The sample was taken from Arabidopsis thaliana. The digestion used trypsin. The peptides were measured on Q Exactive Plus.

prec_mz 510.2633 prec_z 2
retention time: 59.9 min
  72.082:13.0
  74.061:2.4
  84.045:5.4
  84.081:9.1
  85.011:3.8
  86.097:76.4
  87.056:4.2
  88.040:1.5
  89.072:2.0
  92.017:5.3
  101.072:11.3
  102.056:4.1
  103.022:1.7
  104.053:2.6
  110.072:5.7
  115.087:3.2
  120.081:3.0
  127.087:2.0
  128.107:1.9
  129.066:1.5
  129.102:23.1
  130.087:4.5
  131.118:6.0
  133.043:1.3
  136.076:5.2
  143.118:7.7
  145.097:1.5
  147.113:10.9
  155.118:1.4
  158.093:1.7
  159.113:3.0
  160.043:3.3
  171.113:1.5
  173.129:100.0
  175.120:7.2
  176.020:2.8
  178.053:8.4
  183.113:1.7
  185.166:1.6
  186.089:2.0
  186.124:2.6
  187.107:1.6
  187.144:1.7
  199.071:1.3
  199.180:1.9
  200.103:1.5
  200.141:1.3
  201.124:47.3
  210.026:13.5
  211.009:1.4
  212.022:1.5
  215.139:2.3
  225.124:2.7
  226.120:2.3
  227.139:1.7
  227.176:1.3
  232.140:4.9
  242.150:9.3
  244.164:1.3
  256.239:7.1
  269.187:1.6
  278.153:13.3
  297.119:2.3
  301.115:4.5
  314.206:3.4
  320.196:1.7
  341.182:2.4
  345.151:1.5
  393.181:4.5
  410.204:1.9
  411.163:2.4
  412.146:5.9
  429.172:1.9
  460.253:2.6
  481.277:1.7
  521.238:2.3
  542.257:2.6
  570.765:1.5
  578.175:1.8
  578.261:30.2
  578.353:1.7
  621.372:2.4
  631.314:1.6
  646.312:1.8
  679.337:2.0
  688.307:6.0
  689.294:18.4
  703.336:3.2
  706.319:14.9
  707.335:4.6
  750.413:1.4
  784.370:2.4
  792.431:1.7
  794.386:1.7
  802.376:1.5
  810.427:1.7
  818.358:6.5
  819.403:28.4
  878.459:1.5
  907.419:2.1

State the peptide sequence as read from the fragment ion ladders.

Since the precursor at m/z 510.2633 has charge 2+, its neutral mass is 1018.512 Da.

We read the y series from the C-terminus, starting from water plus a proton (19.018):
y1 147.113: +128.095 = K
y2 278.153: +131.040 = M
y3 393.181: +115.028 = D
y4 521.238: +128.057 = Q
y5 578.261: +57.023 = G
y6 706.319: +128.058 = Q
y7 819.403: +113.084 = L/I
MH+ minus the last y ion: 200.12 = a mass that would fit L/I + S, or T + V

Start at 1.007 (a proton) and follow the b series from the N-terminus:
b2 201.124: +200.117 = a mass that would fit L/I + S, or T + V
b3 314.206: +113.082 = L/I

That gives {200.117}LQGQDMK; these steps do not settle the rest. Mass does not tell L from I, so L stands for either.

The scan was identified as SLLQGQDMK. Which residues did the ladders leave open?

200.117: SL, 200.116 by calculation
Calculated mass 1018.512 Da; observed 1018.512 Da.

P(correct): 0.99
Assigned peaks:
imm. Q-NH3	84.045
imm. K-NH3	84.081
imm. L/I	86.097
imm. D	88.040
imm. Q	101.072
imm. M	104.053
y1-H2O	129.102
y1-NH3	130.087
y1	147.113
int QG-CO	158.093
a2	173.129
b2-H2O	183.113
int QG	186.089
int LL-CO	199.180
b2	201.124
int LL	227.176
int LQ	242.150
y2	278.153
int GQD	301.115
b3	314.206
y6-NH3++	345.151
y3	393.181
y7++	410.204
int QGQD	429.172
b5-H2O	481.277
y4	521.238
y5	578.261
y6-H2O	688.307
y6-NH3	689.294
y6	706.319
y7-NH3	802.376
y7	819.403